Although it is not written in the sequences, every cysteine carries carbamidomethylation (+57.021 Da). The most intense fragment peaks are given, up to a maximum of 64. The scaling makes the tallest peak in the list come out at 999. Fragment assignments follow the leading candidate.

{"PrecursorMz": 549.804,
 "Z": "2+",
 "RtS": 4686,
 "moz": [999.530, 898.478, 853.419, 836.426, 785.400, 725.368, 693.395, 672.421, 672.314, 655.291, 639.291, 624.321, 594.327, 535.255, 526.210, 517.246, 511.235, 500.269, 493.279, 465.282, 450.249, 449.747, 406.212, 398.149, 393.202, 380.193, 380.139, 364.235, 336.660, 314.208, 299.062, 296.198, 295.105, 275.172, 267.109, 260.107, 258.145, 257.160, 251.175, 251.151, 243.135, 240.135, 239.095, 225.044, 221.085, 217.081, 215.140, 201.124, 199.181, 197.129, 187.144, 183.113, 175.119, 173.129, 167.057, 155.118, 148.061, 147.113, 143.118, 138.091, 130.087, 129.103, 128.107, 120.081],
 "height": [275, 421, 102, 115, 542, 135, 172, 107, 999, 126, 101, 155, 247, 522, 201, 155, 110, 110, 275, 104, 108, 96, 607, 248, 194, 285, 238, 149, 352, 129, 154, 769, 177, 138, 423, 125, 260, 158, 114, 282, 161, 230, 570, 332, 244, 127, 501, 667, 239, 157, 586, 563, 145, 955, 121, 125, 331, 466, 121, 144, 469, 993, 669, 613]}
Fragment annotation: 147.113 [y1], 275.172 [y2], 406.212 [y3], 535.255 [y4], 672.314 [y5], 336.660 [y5++], 785.400 [y6], 393.202 [y6++], 898.478 [y7], 449.747 [y7++], 999.530 [y8], 500.269 [y8++], 201.124 [b2], 314.208 [b3], 693.395 [b6], 129.103 [y1-H2O], 130.087 [y1-NH3], 257.160 [y2-H2O], 258.145 [y2-NH3], 517.246 [y4-H2O], 655.291 [y5-NH3], 183.113 [b2-H2O], 296.198 [b3-H2O], 173.129 [a2], 187.144 [internal TL-CO], 197.129 [internal TL-H2O], 215.140 [internal TL], 251.151 [internal LH], 260.107 [internal MQ], 267.109 [internal HE], 364.235 [internal LLH], 380.139 [internal HEM-H2O], 380.193 [internal LHE], 398.149 [internal HEM], 465.282 [internal TLLH], 493.279 [internal LLHE], 511.235 [internal LHEM], 526.210 [internal HEMQ], 450.249 [y7++ M+1]
Peptide call: VTLLHEMQK, 0.99
Modifications: none
Elemental formula: C48H83N13O14S
Backbone bonds with an ion: 8 of 8
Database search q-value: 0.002
Neutral mass: 1097.593 Da
Residues whose order the peaks leave open: none

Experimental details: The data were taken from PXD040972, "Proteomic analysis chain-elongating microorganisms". Recorded for this sample: organism: Clostridium kluyveri-dominated enrichment culture; material: cell pellet; medium: mineral medium. Proteins were cut into peptides with trypsin. Acquisition: HCD on Q Exactive.